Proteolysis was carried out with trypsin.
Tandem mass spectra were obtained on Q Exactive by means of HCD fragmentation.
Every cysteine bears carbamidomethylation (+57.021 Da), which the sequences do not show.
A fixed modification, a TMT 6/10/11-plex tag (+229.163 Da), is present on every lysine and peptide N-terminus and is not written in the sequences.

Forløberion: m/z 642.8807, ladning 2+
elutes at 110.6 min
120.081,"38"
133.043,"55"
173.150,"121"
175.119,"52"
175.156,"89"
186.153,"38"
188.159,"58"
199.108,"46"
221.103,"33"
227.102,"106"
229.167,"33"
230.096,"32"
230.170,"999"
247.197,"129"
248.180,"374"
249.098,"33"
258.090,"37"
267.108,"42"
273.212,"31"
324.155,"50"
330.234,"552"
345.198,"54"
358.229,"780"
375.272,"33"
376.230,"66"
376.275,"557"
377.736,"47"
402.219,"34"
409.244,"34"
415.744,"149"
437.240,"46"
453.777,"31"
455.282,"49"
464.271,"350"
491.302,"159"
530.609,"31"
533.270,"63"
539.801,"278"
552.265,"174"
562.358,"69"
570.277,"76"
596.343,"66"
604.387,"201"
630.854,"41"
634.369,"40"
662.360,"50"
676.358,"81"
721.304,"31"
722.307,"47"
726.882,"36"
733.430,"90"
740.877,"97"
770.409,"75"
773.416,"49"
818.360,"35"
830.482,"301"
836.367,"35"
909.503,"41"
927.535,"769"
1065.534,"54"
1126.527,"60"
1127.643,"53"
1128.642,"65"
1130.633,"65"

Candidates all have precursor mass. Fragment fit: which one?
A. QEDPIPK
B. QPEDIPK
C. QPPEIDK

C fits best. Compare the matched b and y ions: 5 for A, 8 for B and 10 for C.

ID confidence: confident
Peak assignments:
| m/z | ion |
|---|---|
| 199.108 | internal PE-28 |
| 227.102 | internal PE |
| 230.170 | cleaved tag |
| 324.155 | internal PPE |
| 330.234 | a1 |
| 358.229 | b1 |
| 376.275 | y1 |
| 415.744 | y5^2 |
| 437.240 | internal PPEI |
| 455.282 | b2 |
| 464.271 | y6^2 |
| 491.302 | y2 |
| 552.265 | internal PPEID |
| 604.387 | y3 |
| 634.369 | parent-17^2 |
| 733.430 | y4 |
| 830.482 | y5 |
| 927.535 | y6 |